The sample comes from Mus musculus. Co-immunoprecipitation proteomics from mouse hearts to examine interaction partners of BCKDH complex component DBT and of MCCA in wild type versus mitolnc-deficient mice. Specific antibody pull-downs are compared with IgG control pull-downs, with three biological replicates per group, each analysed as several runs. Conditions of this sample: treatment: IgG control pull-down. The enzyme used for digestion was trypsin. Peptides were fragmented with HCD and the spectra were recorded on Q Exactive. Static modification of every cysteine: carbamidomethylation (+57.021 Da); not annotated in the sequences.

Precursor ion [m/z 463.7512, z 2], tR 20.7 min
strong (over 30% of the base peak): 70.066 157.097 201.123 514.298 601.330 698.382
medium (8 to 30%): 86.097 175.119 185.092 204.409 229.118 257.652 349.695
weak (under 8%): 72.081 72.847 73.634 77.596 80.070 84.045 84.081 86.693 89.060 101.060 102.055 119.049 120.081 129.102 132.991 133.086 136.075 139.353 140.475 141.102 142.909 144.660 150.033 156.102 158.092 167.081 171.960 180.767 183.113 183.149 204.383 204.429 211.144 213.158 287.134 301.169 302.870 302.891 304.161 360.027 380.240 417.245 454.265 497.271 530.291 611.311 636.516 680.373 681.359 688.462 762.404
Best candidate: DLPSPIER
Match confidence: almost certain
Formula: C40H67N11O14
Theoretical neutral mass: 925.4869 Da
Mass error: +1.0 ppm
Order taken from the database: D1-L2
Annotation:
mz,ion
70.066,immonium P
84.045,immonium E-H2O
86.097,immonium L/I
102.055,immonium E
157.097,int PS-CO
158.092,y1-NH3
167.081,int PS-H2O
175.119,y1
183.149,int LP-CO
185.092,int PS
201.123,a2
211.144,int LP
229.118,b2
257.652,y4²⁺
287.134,y2-NH3
301.169,y5²⁺
304.161,y2
349.695,y6²⁺
417.245,y3
497.271,y4-NH3
514.298,y4
601.330,y5
680.373,y6-H2O
681.359,y6-NH3
698.382,y6